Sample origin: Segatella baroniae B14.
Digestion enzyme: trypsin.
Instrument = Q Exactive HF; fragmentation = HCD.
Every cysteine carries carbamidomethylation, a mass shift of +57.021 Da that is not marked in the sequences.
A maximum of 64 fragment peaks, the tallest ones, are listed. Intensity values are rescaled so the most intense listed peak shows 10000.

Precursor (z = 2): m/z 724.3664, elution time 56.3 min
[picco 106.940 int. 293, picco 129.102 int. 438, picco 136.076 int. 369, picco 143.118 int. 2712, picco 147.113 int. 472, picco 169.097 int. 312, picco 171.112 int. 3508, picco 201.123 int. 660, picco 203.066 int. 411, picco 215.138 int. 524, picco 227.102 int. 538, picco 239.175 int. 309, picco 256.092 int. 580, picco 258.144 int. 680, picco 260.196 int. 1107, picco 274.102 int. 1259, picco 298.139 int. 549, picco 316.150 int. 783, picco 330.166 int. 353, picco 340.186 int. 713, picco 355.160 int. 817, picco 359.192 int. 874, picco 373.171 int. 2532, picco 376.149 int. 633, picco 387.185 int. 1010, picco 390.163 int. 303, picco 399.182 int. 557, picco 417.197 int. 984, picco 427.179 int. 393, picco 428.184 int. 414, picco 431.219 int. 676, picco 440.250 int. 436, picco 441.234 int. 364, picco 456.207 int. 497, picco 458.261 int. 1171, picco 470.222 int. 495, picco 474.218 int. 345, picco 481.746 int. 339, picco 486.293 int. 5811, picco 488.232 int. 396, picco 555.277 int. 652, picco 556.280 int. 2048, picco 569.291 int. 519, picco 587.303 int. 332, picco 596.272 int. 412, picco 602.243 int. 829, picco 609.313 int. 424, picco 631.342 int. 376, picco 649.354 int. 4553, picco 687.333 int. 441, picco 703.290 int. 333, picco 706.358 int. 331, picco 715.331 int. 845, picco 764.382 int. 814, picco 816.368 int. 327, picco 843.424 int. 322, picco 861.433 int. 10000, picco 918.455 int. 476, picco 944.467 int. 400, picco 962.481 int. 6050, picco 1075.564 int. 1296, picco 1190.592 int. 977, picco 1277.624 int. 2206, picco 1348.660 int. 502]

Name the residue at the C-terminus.
Lysine, symbol K.

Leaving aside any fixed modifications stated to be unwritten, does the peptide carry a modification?
No, there is none to report.

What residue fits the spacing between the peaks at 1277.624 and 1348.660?
Between the peaks lies a gap of 71.036, matching alanine (A), for which the residue mass is 71.037.

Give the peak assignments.
y_1 at 147.113 | y_2 at 260.196 | y_4 at 486.293 | y_5 at 649.354 | y_6 at 764.382 | y_7 at 861.433 | y_7^2 at 431.219 | y_8 at 962.481 | y_8^2 at 481.746 | y_9 at 1075.564 | y_10 at 1190.592 | y_11 at 1277.624 | y_12 at 1348.660 | b_2 at 171.112 | b_3 at 258.144 | b_4 at 373.171 | b_6 at 587.303 | y_1-18 at 129.102 | y_5-18 at 631.342 | y_7-18 at 843.424 | y_8-18 at 944.467 | b_4-18 at 355.160 | b_6-18 at 569.291 | a_2 at 143.118 | internal SD at 203.066 | internal IT at 215.138 | internal PE at 227.102 | internal ASD-18 at 256.092 | internal ASD at 274.102 | internal SDI-18 at 298.139 | internal SDI at 316.150 | internal DIT at 330.166 | internal PEL at 340.186 | internal PDY at 376.149 | internal ASDI at 387.185 | internal YPE at 390.163 | internal SDIT at 417.197 | internal PDYPE at 602.243 | internal PDYPEL at 715.331 | imm. Y at 136.076

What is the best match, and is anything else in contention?
VASDITPDYPELK
Reliability: 0.99

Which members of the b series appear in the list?
b2, b3, b4 and b6.

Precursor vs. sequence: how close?
The computed m/z is 724.3694; the error is therefore -4.1 ppm.